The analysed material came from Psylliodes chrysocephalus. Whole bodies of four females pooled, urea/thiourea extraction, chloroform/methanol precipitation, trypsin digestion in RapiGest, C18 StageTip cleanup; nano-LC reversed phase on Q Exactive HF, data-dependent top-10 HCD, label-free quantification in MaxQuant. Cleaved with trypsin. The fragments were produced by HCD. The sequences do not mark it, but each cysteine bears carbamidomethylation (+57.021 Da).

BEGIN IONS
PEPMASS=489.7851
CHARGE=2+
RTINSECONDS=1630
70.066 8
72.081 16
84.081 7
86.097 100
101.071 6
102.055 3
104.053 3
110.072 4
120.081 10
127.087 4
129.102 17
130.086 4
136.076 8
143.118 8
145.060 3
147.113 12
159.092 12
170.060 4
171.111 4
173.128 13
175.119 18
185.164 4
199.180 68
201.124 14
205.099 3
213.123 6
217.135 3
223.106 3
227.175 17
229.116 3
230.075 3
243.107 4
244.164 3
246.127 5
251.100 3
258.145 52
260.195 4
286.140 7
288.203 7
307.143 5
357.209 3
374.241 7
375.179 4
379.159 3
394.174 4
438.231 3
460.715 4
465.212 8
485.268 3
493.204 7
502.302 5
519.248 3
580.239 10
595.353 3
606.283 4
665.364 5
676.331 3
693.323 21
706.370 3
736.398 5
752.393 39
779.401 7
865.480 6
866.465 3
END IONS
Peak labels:
y1: 147.113
y2: 260.195
y3: 374.241
y4: 502.302
y5: 665.364
y6: 752.393
y7: 865.480
b2: 227.175
y1-18: 129.102
y1-17: 130.086
y3-17: 357.209
y4-17: 485.268
a2: 199.180
int LS-28: 173.128
int LS: 201.124
int QN: 243.107
int SYQ: 379.159
int SYQN: 493.204
immonium K-17: 84.081
immonium L/I: 86.097
immonium Q: 101.071
immonium Y: 136.076
Candidates:
  LLSYQNIK	high, 99%
Error: +1.1 ppm; Explained intensity: 55%; Cleavages seen: 7 of 7; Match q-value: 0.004; Protein match: Carboxylic ester hydrolase (PSYICH_LOCUS5101, A0A9P0GAY5); Residues: 514-521; Species: Psylliodes chrysocephalus; Precursor neutral mass: 977.556 Da